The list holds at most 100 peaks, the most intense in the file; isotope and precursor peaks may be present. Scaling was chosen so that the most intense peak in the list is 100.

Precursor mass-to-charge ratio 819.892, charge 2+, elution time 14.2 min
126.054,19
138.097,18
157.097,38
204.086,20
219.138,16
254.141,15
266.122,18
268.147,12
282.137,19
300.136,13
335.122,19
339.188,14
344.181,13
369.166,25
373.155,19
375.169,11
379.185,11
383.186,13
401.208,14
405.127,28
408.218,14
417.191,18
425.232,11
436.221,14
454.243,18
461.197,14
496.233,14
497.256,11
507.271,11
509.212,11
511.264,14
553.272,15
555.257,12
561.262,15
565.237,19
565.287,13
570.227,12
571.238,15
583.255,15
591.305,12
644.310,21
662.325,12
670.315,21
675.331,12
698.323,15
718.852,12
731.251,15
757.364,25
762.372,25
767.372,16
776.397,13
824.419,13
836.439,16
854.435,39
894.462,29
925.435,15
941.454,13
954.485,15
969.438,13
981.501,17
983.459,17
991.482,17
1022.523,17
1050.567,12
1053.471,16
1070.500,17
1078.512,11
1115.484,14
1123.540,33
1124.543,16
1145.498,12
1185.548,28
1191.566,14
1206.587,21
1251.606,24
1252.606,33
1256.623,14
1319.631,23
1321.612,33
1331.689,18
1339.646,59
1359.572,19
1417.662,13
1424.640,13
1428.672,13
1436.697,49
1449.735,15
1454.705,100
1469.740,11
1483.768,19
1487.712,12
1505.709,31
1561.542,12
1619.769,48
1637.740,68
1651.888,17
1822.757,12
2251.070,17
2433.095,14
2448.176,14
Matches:
- SPPTATCVALHQTESP: 0.99
Molecular formula: C69H111N19O25S; Matched intensity: 27%; Backbone bonds with an ion: 11 of 15; Source protein: Semaphorin-4D (SEMA4D, Q92854); Location: 523-538; Organism: Homo sapiens; Measured neutral mass: 1637.769 Da; Order not shown by the fragments: P3-T4, T6-C7, A9-L10, T13-E14
Peak annotations:
157.097  a2
383.186  b4
436.221  b5-H2O
561.262  y5
670.315  y13-H2O^2
698.323  y6
718.852  b14^2
757.364  b8
762.372  b15^2
767.372  y15-H2O^2
776.397  y15^2
981.501  y9
1185.548  y11
1206.587  b12
1256.623  y12
1339.646  y13-H2O
1436.697  b14
1454.705  y14
1505.709  b15-H2O

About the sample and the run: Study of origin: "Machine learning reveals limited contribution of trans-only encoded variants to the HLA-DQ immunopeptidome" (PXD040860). Sample source (organism): Homo sapiens. Sample details: run type: fraction series; strain: IHW09052; material: HLA-homozygous B lymphoblastoid cells; medium: RPMI with 15% fetal bovine serum and sodium pyruvate; extract: HLA-DQ-bound peptides (SPVL3 antibody affinity eluate); fraction: RP-HPLC fraction 19. The experiment did not involve protease digestion of the sample. These spectra were measured on TripleTOF 5600.